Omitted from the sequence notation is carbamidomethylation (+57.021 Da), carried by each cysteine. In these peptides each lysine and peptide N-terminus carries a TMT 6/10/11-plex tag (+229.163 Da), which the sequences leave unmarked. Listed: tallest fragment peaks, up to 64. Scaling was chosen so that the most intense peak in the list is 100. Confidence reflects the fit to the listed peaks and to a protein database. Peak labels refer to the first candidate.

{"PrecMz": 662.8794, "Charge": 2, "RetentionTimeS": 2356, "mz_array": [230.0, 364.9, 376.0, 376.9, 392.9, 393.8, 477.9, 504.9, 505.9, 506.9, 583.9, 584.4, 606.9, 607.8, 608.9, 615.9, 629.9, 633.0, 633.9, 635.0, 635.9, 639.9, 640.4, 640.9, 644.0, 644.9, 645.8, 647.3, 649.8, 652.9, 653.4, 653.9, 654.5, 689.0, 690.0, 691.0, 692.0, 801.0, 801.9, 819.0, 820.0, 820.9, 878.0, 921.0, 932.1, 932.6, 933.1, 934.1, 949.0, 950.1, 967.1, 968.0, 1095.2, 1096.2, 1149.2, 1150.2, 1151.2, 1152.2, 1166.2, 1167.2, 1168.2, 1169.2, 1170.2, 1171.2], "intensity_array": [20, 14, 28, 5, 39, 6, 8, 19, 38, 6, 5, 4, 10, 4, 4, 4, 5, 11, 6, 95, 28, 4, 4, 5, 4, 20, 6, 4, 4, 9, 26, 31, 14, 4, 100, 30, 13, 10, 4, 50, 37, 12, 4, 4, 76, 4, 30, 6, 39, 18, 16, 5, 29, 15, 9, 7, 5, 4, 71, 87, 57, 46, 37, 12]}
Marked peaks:
* 376.0 = y1
* 504.9 = y2
* 633.0 = y3
* 690.0 = y4
* 819.0 = y5
* 932.1 = y6
* 392.9 = b1
* 505.9 = b2
* 635.0 = b3
* 949.0 = b6
* 615.9 = y3-17
* 801.0 = y5-18
* 364.9 = a1
* 477.9 = a2
* 606.9 = a3
* 921.0 = a6
* 653.9 = p-18(2+)
* 376.9 = y1+i
* 393.8 = b1+i
* 506.9 = b2+i
* 635.9 = b3+i
* 691.0 = y4+i
* 950.1 = b6+i
Match: YLEGQEK
Chance of being right: 0.98
Modified residues: only the fixed ones; Molecular formula: C54[13C]8H99N11[15N]2O18; Calculated monoisotopic mass: 1323.7440 Da; Mass error: +0.2 ppm; Source protein: Collagen alpha-4(IV) chain (COL4A4, P53420); Position in protein: 1495-1501; Termini: one end was not made by the enzyme

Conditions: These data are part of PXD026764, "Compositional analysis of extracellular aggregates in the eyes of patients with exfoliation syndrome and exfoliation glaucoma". Sample origin: Homo sapiens. Sample conditions: material: lens capsule; fraction: 17% acetonitrile elution step. Enzyme used for proteolysis: trypsin. Acquired on Orbitrap Fusion with CID. Fragment m/z values are accurate only to about 0.5.